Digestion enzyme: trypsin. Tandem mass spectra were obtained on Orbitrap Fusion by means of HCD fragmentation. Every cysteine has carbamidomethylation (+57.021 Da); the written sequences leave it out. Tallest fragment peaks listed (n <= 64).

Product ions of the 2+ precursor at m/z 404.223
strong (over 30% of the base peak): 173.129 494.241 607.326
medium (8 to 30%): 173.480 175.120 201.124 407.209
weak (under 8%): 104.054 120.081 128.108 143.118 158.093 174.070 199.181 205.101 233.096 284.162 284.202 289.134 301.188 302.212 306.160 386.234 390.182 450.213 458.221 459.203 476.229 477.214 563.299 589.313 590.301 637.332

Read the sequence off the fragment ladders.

At charge 2+, a precursor m/z of 404.223 gives a neutral mass of 806.431 Da.

Starting from water plus a proton (19.018), the y series reads from the C-terminus:
y1 175.120: +156.102 = R
y2 306.160: +131.040 = M
y3 407.209: +101.049 = T
y4 494.241: +87.032 = S
y5 607.326: +113.085 = L/I
MH+ - last y ion: 200.11 = a gap that could be L/I + S, or T + V

From these steps alone: {200.11}LSTMR. Each L may be isoleucine.

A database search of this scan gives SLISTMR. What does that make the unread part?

- SL: calculated 200.116, observed 200.11
The peptide's calculated mass is 806.432 Da.

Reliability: 99%
Ions assigned:
  104.054 immonium M
  158.093 y1-NH3
  173.129 a2
  175.120 y1
  201.124 b2
  205.101 internal TM-CO
  233.096 internal TM
  289.134 y2-NH3
  306.160 y2
  390.182 y3-NH3
  407.209 y3
  476.229 y4-H2O
  477.214 y4-NH3
  494.241 y4
  589.313 y5-H2O
  590.301 y5-NH3
  607.326 y5